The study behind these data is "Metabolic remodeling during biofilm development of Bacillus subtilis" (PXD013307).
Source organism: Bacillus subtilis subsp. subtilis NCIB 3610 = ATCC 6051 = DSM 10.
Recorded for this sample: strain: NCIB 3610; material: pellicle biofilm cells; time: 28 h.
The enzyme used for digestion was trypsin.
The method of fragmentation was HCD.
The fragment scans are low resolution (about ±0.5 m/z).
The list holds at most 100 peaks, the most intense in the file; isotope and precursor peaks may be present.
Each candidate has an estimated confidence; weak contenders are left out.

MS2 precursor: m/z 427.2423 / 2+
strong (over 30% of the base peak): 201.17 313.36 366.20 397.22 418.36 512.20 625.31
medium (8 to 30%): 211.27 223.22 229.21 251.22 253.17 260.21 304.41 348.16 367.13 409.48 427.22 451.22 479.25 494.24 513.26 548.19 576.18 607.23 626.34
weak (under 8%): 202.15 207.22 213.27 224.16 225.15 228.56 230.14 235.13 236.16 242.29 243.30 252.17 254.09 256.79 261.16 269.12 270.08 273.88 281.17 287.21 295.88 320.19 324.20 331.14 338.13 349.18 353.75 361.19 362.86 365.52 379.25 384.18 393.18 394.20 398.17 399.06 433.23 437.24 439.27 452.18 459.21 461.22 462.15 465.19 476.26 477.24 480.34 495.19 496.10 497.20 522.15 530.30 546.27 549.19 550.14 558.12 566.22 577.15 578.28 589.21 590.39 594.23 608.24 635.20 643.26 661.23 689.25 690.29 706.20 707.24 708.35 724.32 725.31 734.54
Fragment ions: 260.21 -> y2 +LK | 397.22 -> y3 +H | 512.20 -> y4 +D | 625.31 -> y5 +L | 313.36 -> y5++ | 724.32 -> y6 +V | 229.21 -> b2 +EV | 594.23 -> b5 +LDH | 707.24 -> b6 +L | 379.25 -> y3-H2O | 494.24 -> y4-H2O | 324.20 -> b3-H2O | 576.18 -> b5-H2O | 689.25 -> b6-H2O | 201.17 -> a2 | 418.36 -> prec-H2O++ | 398.17 -> y3 isotope | 513.26 -> y4 isotope | 577.15 -> b5-H2O isotope | 626.34 -> y5 isotope | 690.29 -> b6-H2O isotope | 708.35 -> b6 isotope | 725.31 -> y6 isotope
Leading candidate: EVLDHLK [99%]
Monoisotopic mass: 852.4705 Da
Error: -0.6 ppm
Explained intensity: 59%
Cleavages seen: 6 of 6
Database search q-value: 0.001
Organism: Bacillus subtilis
Precursor neutral mass: 852.470 Da
Order not fixed by the main ion series: none